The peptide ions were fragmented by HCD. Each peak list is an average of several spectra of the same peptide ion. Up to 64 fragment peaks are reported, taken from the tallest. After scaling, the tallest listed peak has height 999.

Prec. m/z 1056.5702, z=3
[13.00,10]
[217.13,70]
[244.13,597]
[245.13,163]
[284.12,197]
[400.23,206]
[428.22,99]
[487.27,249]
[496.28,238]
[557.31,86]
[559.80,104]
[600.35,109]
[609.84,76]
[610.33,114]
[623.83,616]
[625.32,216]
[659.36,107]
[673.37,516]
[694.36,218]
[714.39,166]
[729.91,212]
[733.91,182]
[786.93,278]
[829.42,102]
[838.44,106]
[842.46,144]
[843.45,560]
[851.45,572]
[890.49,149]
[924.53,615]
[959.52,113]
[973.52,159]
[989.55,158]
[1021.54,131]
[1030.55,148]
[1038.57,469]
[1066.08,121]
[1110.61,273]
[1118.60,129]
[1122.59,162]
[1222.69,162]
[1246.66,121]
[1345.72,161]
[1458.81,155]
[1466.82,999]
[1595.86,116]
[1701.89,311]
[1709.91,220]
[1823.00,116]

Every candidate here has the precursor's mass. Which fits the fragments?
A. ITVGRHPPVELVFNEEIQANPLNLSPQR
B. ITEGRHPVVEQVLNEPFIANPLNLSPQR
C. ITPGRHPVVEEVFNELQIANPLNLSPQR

(B)

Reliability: 99%
Peak labels: {"1466.82": "y13+", "623.83": "b11++", "924.53": "y8+", "851.45": "b15++", "673.37": "b12++", "1038.57": "y9+", "1701.89": "b15+", "786.93": "b14++", "487.27": "y4+", "1709.91": "y15+", "694.36": "b6+", "729.91": "b13++", "400.23": "y3+", "733.91": "y13++", "714.39": "y6+", "245.13": "PF internal", "1122.59": "b20++", "1222.69": "y11+", "1345.72": "b12+", "973.52": "b17++", "989.55": "b9+", "1458.81": "b13+", "890.49": "b8+", "1021.54": "y9-NH3+", "1118.60": "b10+", "1246.66": "b11+", "1595.86": "y14+", "1823.00": "y16+", "600.35": "y5+", "559.80": "b10++", "557.31": "b5+", "217.13": "PF-CO internal"}